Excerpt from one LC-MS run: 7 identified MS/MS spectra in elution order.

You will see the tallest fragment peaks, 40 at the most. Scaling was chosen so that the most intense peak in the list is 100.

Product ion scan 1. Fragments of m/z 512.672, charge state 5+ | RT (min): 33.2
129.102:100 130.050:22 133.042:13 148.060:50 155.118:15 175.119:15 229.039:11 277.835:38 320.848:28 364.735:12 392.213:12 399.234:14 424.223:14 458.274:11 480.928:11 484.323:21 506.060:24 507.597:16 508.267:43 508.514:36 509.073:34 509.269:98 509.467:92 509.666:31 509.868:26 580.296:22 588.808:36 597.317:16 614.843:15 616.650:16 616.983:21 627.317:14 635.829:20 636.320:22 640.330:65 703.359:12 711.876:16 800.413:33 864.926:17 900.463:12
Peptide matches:
- KNEREREIQSITDESRGSIRR (prob. 90%)
Molecular formula: C102H179N39O38
From protein: Solute carrier family 12 member 5 (SLC12A5, Q9H2X9)
Observed mass: 2558.324 Da
Fragment ions:
175.119 → y1
277.835 → y7+++
320.848 → y8+++
399.234 → internal-REI
424.223 → b10+++
509.073 → precursor-H2O^5
509.269 → precursor-NH3^5
509.467 → precursor-NH3^5 isotope
509.666 → precursor-NH3^5 2nd isotope
509.868 → precursor-NH3^5 3rd isotope
580.296 → y10-NH3++
588.808 → y10++
627.317 → b10-NH3++
635.829 → b10++
800.413 → b13++
864.926 → b14++

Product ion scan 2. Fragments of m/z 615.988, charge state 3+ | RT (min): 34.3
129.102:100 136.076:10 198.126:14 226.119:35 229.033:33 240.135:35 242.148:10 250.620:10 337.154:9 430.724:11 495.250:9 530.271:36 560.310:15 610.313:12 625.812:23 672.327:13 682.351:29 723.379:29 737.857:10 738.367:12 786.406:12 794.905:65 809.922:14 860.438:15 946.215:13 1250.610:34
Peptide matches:
- KEPQISTTTHYNRIGT (prob. 90%)
Molecular formula: C79H128N24O27
From protein: Receptor-type tyrosine-protein phosphatase zeta (PTPRZ1, P23471)
Observed mass: 1844.942 Da
Fragment ions:
136.076 → immonium Y
198.126 → internal-PQ-CO
226.119 → internal-PQ
240.135 → b2-H2O
242.148 → internal-QI
430.724 → y7++
530.271 → y14+++
560.310 → y5
610.313 → precursor-NH3+++
625.812 → y11++
682.351 → y12++
723.379 → y6
737.857 → y13-NH3++
786.406 → y14-NH3++
794.905 → y14++
860.438 → y7
1250.610 → y11

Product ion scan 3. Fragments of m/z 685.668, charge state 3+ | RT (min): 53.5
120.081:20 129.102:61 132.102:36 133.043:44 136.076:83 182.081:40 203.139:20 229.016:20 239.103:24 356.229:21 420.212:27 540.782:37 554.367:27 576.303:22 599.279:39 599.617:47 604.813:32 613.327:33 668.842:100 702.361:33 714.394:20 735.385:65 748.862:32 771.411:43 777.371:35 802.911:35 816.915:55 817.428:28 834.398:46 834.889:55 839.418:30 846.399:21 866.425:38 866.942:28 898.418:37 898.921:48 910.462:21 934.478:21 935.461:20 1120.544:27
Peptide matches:
- KQVVVC[Carbamidomethyl]GYGEVGKGC[Carbamidomethyl]C[Carbamidomethyl]AAL (prob. 90%)
Molecular formula: C86H143N25O27S3
Observed mass: 2053.982 Da
Fragment ions:
120.081 → b2-H2O++
132.102 → y1
133.043 → immonium C(cam)
136.076 → immonium Y
203.139 → y2
356.229 → b3
554.367 → b5
714.394 → b6
771.411 → b7
934.478 → b8
1120.544 → b10

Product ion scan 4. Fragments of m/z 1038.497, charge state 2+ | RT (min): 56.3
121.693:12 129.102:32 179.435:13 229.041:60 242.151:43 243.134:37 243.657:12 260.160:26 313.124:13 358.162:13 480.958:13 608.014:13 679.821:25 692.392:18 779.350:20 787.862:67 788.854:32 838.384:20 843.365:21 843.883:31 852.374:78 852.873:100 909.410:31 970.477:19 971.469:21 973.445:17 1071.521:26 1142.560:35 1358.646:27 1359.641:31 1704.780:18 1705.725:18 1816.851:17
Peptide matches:
- KVQAQHDYTATDTDELQL (prob. 90%)
Molecular formula: C88H138N24O34
From protein: Myc box-dependent-interacting protein 1 (BIN1, O00499)
Observed mass: 2074.979 Da
Fragment ions:
242.151 → y2-H2O
243.134 → y2-NH3
260.160 → y2
358.162 → internal-DEL
679.821 → b12++
692.392 → b6
779.350 → b14-NH3++
787.862 → b14++
843.365 → b15-H2O++
852.374 → b15++
852.873 → b15++ isotope
970.477 → b8
1071.521 → b9
1142.560 → b10
1358.646 → b12
1359.641 → b12 isotope
1816.851 → b16

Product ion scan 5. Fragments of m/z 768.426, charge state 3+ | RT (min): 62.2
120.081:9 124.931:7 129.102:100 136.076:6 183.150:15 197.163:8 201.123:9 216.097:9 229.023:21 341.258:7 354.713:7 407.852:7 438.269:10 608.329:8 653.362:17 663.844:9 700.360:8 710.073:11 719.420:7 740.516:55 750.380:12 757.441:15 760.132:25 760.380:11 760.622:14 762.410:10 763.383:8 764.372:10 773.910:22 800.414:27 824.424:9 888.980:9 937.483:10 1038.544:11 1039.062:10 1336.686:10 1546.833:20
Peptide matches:
- KVLSVETPLSIQAHPNKELAE (prob. 90%)
Molecular formula: C102H171N27O33
From protein: Mannose-6-phosphate isomerase (MPI, P34949)
Observed mass: 2302.256 Da
Fragment ions:
341.258 → b3
653.362 → internal-PNKELA
757.441 → b7
762.410 → precursor-H2O+++
773.910 → y14++
800.414 → y7
824.424 → y15++
937.483 → y8
1038.544 → y19++
1336.686 → y12
1546.833 → y14

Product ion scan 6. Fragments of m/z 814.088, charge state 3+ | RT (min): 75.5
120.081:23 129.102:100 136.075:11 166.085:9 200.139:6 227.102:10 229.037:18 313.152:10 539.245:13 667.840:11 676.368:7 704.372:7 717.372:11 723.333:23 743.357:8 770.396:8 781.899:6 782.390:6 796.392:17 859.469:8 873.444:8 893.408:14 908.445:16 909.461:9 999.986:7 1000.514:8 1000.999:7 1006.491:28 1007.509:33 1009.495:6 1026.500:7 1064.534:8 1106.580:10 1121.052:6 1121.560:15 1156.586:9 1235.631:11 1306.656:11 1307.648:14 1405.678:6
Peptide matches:
- KALEYAC[Carbamidomethyl]GIKAEVVGKPSPEFF (prob. 99%)
Molecular formula: C113H174N26O32S
From protein: Phospholysine phosphohistidine inorganic pyrophosphate phosphatase (LHPP, Q9H008)
Observed mass: 2439.242 Da
Fragment ions:
120.081 → immonium F
136.075 → immonium Y
166.085 → y1
200.139 → b2
227.102 → internal-PE
313.152 → y2
539.245 → y4
667.840 → b12++
676.368 → b6
717.372 → b13++
723.333 → y6
859.469 → b16++
893.408 → b8
908.445 → y8
909.461 → y17-H2O++
999.986 → y18++
1006.491 → b9
1007.509 → y9
1064.534 → y19++
1106.580 → y10
1121.052 → y20++
1121.560 → y20++ isotope
1156.586 → y21++
1235.631 → y11
1306.656 → y12

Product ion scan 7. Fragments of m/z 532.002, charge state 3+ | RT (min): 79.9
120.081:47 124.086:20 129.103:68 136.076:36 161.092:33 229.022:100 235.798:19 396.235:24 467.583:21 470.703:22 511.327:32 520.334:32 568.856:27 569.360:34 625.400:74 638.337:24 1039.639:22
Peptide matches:
- KIAKPLSSLTPLIAAA (prob. 90%)
Molecular formula: C74H132N18O20
From protein: Serine/threonine-protein kinase PAK 1 (PAK1, Q13153)
Observed mass: 1592.984 Da
Fragment ions:
161.092 → y2
511.327 → b10-H2O++
520.334 → b10++
568.856 → b11++
569.360 → b11++ isotope
625.400 → b12++
1039.639 → b10

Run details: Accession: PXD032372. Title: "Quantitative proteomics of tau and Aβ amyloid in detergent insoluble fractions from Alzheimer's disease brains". The sample derives from Homo sapiens. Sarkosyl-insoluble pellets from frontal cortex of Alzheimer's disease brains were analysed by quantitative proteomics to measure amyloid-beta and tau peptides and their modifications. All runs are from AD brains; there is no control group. Experimental condition: material: frontal cortex; clinical group: Alzheimer's disease. Proteolysis was carried out with Lys-N. MS/MS on Orbitrap Eclipse, fragmentation by HCD.